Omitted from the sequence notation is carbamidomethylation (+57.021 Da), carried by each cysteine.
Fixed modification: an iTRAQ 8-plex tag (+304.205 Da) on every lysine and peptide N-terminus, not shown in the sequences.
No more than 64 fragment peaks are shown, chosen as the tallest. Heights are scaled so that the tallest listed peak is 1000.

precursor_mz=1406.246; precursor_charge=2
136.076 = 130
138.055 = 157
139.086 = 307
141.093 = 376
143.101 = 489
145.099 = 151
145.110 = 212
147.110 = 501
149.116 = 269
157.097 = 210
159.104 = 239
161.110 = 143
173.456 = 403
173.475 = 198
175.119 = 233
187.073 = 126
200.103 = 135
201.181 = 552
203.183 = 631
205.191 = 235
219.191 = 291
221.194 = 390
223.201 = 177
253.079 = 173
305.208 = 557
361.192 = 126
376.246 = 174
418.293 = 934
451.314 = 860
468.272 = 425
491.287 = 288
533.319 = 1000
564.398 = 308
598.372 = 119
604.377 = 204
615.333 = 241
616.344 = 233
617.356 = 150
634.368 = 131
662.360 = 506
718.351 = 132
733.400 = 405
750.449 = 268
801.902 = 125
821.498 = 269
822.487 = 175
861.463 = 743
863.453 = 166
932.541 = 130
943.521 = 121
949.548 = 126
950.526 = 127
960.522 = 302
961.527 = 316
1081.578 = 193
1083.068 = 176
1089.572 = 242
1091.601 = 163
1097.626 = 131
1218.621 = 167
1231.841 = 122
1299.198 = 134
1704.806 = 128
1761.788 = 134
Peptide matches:
1. IDEAQVEQDAQALFQAGELK	firm, 99%
Modifications: only the fixed ones; Elemental formula: C109[13C]14H199N31[15N]2O41; Bonds covered: 11 of 19; Neutral mass: 2810.477 Da; Order not fixed by the main ion series: Q8-F14, A16-E18
Annotated peaks:
| m/z | ion |
|---|---|
| 305.208 | tag ion |
| 418.293 | b1 |
| 451.314 | y1 |
| 533.319 | b2 |
| 564.398 | y2 |
| 634.368 | a3 |
| 662.360 | b3 |
| 733.400 | b4 |
| 821.498 | y5 |
| 861.463 | b5 |
| 949.548 | y6 |
| 960.522 | b6 |
| 961.527 | b6 iso1 |
| 1089.572 | b7 |

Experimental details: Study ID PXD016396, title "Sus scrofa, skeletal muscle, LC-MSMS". The biological source of the sample is Sus scrofa domesticus. Sample conditions: run type: fraction series; strain: Duroc x Landrace x Large White crossbred; material: longissimus dorsi skeletal muscle; multiplexed diets: control (1.31% lysine), lysine deficiency (0.83% lysine), lysine rescue, pooled reference; fraction: 10. Proteolysis was carried out with trypsin. Instrument used: Orbitrap Fusion. Fragmentation used: HCD.